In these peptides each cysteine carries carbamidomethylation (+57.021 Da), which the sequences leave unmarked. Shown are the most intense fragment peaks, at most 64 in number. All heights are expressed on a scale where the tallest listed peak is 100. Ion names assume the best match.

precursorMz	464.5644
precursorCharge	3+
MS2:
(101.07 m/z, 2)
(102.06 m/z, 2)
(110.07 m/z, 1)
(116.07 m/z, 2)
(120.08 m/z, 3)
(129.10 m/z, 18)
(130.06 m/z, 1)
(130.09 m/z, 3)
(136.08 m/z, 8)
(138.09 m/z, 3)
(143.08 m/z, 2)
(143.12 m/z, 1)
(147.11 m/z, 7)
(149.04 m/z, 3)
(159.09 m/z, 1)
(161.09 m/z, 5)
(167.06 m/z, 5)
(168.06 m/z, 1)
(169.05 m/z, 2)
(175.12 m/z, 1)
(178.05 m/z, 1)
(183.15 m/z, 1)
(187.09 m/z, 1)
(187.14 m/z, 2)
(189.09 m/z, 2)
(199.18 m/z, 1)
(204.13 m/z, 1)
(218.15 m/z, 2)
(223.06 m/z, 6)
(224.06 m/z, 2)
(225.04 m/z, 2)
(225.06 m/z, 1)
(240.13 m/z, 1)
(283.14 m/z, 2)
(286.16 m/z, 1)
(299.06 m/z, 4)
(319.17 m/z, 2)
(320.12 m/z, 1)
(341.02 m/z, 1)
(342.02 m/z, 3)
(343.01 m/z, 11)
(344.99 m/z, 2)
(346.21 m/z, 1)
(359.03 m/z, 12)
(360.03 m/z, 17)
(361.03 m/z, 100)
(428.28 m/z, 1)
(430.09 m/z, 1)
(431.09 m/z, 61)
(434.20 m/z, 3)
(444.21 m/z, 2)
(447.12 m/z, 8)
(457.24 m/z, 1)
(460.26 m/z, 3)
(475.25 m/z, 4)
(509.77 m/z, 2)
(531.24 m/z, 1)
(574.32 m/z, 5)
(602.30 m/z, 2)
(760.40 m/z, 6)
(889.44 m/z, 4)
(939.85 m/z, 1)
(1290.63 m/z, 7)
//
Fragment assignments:
- 147.11: y1 +K
- 218.15: y2 +A
- 346.21: y3 +Q
- 475.25: y4 +E
- 574.32: y5 +V
- 760.40: y6 +W
- 889.44: y7 +E
- 602.30: y10 2+ +GEK
- 1290.63: y11 +S
- 189.09: b2 +TS
- 129.10: y1-H2O
- 130.09: y1-NH3
- 457.24: y4-H2O
- 161.09: a2
- 101.07: imm. Q
- 102.06: imm. E
- 159.09: imm. W
Match: TSGEKEWVEQAK, probability 0.90
Calculated mass: 1390.6729 Da; Matched intensity: 20%; Bond coverage: 9 of 11; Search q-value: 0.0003; From protein: Calcineurin-like phosphoesterase (SAMN05444388_102505, A0A1M5JGP1); Protein positions: 700-711; Protein's organism: Flavobacterium johnsoniae; Measured neutral mass: 1390.671 Da; Residues whose order the peaks leave open: G3-K5

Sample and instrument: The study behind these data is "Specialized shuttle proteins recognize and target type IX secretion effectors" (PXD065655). The sample is from Flavobacterium johnsoniae. Recorded for this sample: strain: CJ1827 (streptomycin-resistant derivative of ATCC 17061); material: cell lysate; medium: Casitone Yeast Extract (CYE); extract: anti-GFP co-immunoprecipitation after DSSO cross-linking. The sample was digested using trypsin. Instrument = Q Exactive Plus. The software merged each recognised isotope cluster into one peak at charge 1.